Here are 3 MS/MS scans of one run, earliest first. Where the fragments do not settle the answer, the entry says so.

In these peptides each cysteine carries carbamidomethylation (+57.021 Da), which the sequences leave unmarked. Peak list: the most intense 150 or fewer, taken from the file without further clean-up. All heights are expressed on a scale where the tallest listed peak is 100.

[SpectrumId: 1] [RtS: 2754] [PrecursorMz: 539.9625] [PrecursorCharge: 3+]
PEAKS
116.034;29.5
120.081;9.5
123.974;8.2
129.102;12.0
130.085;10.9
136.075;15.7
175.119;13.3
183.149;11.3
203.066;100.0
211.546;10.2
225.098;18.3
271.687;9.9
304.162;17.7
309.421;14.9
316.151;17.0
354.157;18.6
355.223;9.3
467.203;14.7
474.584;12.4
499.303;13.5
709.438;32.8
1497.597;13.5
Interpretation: SHNQLSEIPLNLPR
Confidence in the match: 90%
Explained peaks: 709.438: y6+; 225.098: b2+; 467.203: b4+; 499.303: y4+; 175.119: y1+; 355.223: y6++

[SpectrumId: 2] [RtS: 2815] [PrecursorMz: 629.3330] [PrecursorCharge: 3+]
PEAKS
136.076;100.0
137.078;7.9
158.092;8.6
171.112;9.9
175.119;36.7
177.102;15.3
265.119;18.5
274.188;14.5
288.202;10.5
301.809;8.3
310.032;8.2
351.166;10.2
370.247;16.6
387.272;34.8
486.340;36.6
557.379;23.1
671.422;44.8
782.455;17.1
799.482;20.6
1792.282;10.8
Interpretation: YEKLGEYGFQNAVLVR
Confidence in the match: 90%
Explained peaks: 136.076: imm(Y); 671.422: y6+; 175.119: y1+; 486.340: y4+; 387.272: y3+; 557.379: y5+; 799.482: y7+; 265.119: a2+; 782.455: y7-NH3+; 370.247: y3-NH3+; 274.188: y2+; 171.112: internal LG; 158.092: y1-NH3+; 137.078: imm(Y) isotope

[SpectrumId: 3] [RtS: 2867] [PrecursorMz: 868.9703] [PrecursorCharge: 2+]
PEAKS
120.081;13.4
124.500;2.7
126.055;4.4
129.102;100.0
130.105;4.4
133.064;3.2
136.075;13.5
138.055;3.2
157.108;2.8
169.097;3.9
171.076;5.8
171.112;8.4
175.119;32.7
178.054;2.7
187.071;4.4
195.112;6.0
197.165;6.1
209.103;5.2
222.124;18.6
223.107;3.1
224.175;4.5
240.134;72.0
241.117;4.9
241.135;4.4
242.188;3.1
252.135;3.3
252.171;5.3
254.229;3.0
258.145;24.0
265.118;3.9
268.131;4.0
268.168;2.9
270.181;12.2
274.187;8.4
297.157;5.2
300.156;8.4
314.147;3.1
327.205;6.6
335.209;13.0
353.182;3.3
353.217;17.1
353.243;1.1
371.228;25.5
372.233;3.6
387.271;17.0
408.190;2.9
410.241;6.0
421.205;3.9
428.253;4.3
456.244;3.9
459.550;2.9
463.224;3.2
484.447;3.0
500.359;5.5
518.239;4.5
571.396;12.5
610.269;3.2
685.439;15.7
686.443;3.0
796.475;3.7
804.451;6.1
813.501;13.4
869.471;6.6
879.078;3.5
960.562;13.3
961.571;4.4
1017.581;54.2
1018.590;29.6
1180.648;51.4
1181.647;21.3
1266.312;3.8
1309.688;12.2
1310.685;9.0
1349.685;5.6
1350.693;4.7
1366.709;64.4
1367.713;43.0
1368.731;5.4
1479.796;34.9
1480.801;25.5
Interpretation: EKLGEYGFQNAILVR
Confidence in the match: 50%
Competing matches: EKLGEYGFQNALIVR (50%)
Leucine and isoleucine cannot be told apart here.
Explained peaks (best match): 240.134: b2-H2O+; 1366.709: y12+; 1017.581: y9+; 1180.648: y10+; 1367.713: y12+ isotope; 1479.796: y13+; 175.119: y1+; 1018.590: y9+ isotope; 371.228: b3+; 1480.801: y13+ isotope; 258.145: b2+; 1181.647: y10+ isotope; 353.217: b3-H2O+; 387.271: y3+; 685.439: y6+; 136.075: imm(Y); 120.081: imm(F); 813.501: y7+; 960.562: y8+; 571.396: y5+; 1309.688: y11+; 1310.685: y11+ isotope; 274.187: y2+; 171.112: internal LG; 300.156: internal LGE; 804.451: y14++; 410.241: b4-H2O+; 1349.685: y12-NH3+; 500.359: y4+; 241.117: b2-NH3+; 1350.693: y12-NH3+ isotope; 518.239: b9-NH3++; 187.071: internal GE; 961.571: y8+ isotope; 428.253: b4+; 796.475: y7-NH3+; 372.233: b3+ isotope; 242.188: internal KL; 314.147: internal QNA; 686.443: y6+ isotope; 157.108: y1-H2O+

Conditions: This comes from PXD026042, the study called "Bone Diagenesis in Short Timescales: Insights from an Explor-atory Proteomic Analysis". The sample originates from Rattus rattus. Bone decalcified in 10% formic acid; the insoluble pellet was extracted with guanidine hydrochloride, buffer-exchanged, reduced, alkylated, trypsin-digested and C18-desalted; nanoLC-MS/MS on a Q Exactive Plus with a top-10 DDA method. The sample: material: limb bone; extract: acid-insoluble guanidine hydrochloride extract. The peptides result from digestion with trypsin.